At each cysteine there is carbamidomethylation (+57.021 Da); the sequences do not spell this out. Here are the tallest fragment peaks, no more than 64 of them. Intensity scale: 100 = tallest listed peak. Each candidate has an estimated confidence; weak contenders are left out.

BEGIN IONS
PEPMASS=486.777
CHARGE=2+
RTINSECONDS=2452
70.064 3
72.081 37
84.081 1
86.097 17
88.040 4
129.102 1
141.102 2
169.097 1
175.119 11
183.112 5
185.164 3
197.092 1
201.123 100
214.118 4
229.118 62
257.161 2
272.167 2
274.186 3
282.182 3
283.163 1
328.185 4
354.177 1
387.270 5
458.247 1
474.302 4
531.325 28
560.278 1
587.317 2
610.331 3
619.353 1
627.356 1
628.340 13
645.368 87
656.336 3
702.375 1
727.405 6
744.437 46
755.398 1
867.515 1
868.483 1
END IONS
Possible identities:
1. DLVNGSLVR | near certain, 99%
Intensity explained: 91%
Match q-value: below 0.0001
Order not fixed by the main ion series: D1-L2
Explained peaks:
mz,ion
201.123,a2
645.368,y6
229.118,b2
744.437,y7
72.081,imm(V)
531.325,y5
86.097,imm(L/I)
628.340,y6-NH3
175.119,y1
727.405,y7-NH3
387.270,y3
214.118,internal VN
474.302,y4
88.040,a1
328.185,b3
274.186,y2
257.161,y2-NH3
627.356,y6-H2O

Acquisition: Sample organism: Sordaria macrospora. Protease: trypsin.